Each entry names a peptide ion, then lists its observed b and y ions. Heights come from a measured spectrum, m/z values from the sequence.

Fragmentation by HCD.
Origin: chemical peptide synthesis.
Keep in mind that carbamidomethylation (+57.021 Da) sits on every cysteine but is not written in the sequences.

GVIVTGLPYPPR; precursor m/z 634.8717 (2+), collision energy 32
157.097 8 b(2)
175.119 4 y(1)
270.181 44 b(3)
369.224 17 y(3)
470.297 4 b(5)
527.319 6 b(6)
532.288 3 y(4)
629.341 100 y(5)
640.403 2 b(7)
742.425 10 y(6)
799.446 54 y(7)
900.494 85 y(8)
999.562 45 y(9)
1112.646 7 y(10)

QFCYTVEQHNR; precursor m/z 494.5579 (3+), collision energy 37
175.119 20 y(1)
213.614 12 y(3)^2+
276.134 8 b(2)
277.643 1 y(4)^2+
289.162 32 y(2)
342.165 8 y(5)^2+
391.699 14 y(6)^2+
426.221 48 y(3)
436.165 2 b(3)
442.223 16 y(7)^2+
523.754 5 y(8)^2+
554.279 58 y(4)
603.770 3 y(9)^2+
654.277 2 b(10)^2+
683.322 100 y(5)
782.390 42 y(6)
883.438 41 y(7)
1046.501 8 y(8)

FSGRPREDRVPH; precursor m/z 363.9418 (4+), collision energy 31
156.077 90 y(1)
253.130 15 y(2)
254.653 10 y(4)^2+
312.167 14 y(5)^2+
335.846 3 y(8)^3+
351.196 6 b(6)^2+
352.198 2 y(3)
367.856 23 b(9)^3+
400.879 2 b(10)^3+
406.887 17 y(10)^3+
415.717 5 b(7)^2+
433.230 19 b(11)^3+
435.897 100 y(11)^3+
448.230 3 b(4)
473.230 11 b(8)^2+
503.265 10 y(8)^2+
508.299 3 y(4)
551.281 3 b(9)^2+
623.326 3 y(5)

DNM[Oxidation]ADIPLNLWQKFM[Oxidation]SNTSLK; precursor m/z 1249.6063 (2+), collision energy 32
147.113 6 y(1)
230.077 15 b(2)
260.197 8 y(2)
347.229 17 y(3)
377.113 49 b(3)
448.150 28 b(4)
448.277 10 y(4)
562.320 8 y(5)
563.177 100 b(5)
649.352 19 y(6)
676.261 29 b(6)
749.890 3 y(12)^2+
773.313 3 b(7)
796.387 10 y(7)
806.911 5 y(13)^2+
863.453 3 y(14)^2+
886.398 4 b(8)
911.980 74 y(15)^2+
943.455 23 y(8)
968.522 42 y(16)^2+
1026.035 8 y(17)^2+
1061.554 5 y(18)^2+
1071.550 23 y(9)
1113.525 10 b(10)
1135.071 4 y(19)^2+
1192.093 8 y(20)^2+
1199.609 18 y(10)
1299.604 3 b(11)
1385.688 24 y(11)
1498.772 9 y(12)
1612.815 12 y(13)
1822.952 59 y(15)

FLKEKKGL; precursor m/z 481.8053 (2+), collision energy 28
132.102 3 y(1)
189.123 10 y(2)
261.160 19 b(2)
317.218 11 y(3)
351.729 49 y(6)^2+
387.747 17 b(6)^2+
389.255 2 b(3)
408.271 37 y(7)^2+
416.258 9 b(7)^2+
445.313 11 y(4)
518.297 9 b(4)
574.356 28 y(5)
646.392 4 b(5)
702.451 100 y(6)
774.487 7 b(6)
815.535 12 y(7)

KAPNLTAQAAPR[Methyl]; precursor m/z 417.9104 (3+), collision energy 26
143.597 1 y(2)^2+
179.116 3 y(3)^2+
189.135 17 y(1)
200.139 5 b(2)
278.664 6 y(5)^2+
286.187 28 y(2)
313.187 9 b(6)^2+
314.182 2 y(6)^2+
348.706 1 b(7)^2+
357.224 40 y(3)
411.235 23 b(4)
412.735 2 b(8)^2+
428.262 100 y(4)
448.253 3 b(9)^2+
524.319 27 b(5)
556.320 53 y(5)
625.367 17 b(6)
627.357 42 y(6)
696.404 22 b(7)
728.405 2 y(7)
824.462 10 b(8)
895.500 2 b(9)

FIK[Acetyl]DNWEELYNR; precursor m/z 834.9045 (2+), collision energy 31
175.119 14 y(1)
261.160 17 b(2)
289.162 27 y(2)
431.265 31 b(3)
452.225 45 y(3)
546.292 9 b(4)
565.309 37 y(4)
660.335 5 b(5)
694.352 48 y(5)
704.828 7 y(10)^2+
761.370 1 y(11)^2+
823.394 63 y(6)
846.414 4 b(6)
1009.474 47 y(7)
1104.500 1 b(8)
1123.517 62 y(8)
1238.544 100 y(9)
1408.649 76 y(10)

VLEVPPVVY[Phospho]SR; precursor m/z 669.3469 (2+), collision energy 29
175.119 1 y(1)
213.160 22 b(2)
342.202 40 b(3)
400.689 6 y(6)^2+
441.271 7 b(4)
449.215 75 y(7)^2+
498.749 2 y(8)^2+
505.181 1 y(3)
604.249 3 y(4)
703.317 3 y(5)
800.370 11 y(6)
897.423 100 y(7)
996.491 5 y(8)
1125.534 5 y(9)

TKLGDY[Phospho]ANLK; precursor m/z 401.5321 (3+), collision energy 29
147.113 52 y(1)
230.150 20 b(2)
260.197 42 y(2)
343.234 6 b(3)
374.240 37 y(3)
400.255 8 b(4)
430.681 13 y(7)^2+
445.277 44 y(4)
487.223 7 y(8)^2+
515.282 18 b(5)
551.271 46 y(9)^2+
688.307 35 y(5)
758.312 14 b(6)
803.333 18 y(6)
860.355 100 y(7)
973.439 20 y(8)